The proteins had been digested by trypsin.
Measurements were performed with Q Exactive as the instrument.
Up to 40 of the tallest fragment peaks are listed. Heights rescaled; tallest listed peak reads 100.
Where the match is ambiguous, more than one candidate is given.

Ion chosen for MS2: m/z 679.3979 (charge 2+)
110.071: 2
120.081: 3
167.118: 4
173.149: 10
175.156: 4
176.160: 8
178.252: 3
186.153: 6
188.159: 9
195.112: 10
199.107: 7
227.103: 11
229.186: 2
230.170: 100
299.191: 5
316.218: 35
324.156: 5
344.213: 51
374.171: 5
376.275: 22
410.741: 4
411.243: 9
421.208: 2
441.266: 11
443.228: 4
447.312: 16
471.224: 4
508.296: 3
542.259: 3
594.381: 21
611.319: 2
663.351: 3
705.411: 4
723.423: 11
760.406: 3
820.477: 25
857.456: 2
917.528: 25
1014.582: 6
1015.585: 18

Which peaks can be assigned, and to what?
376.275 y1, 447.312 y2, 594.381 y3, 723.423 y4, 820.477 y5, 410.741 y5²⁺, 917.528 y6, 1014.582 y7, 344.213 b1, 441.266 b2, 705.411 y4-H2O, 316.218 a1, 167.118 int PP-CO, 195.112 int PP, 199.107 int PE-CO, 227.103 int PE, 324.156 int PPE, 374.171 int PEF, 421.208 int PPPE, 471.224 int PPEF, 542.259 int PPEFA, 120.081 Imm-F, 230.170 intact tag

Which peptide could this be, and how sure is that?
- (tmt)-NPPPEFAK(tmt) (99%)

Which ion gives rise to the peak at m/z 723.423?
The signal at m/z 723.423 corresponds to y4, namely the last 4 residues (EFAK), charge 1+.

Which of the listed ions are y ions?
y1, y2, y3, y4, y5, y6 and y7.

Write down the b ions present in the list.
b1 and b2.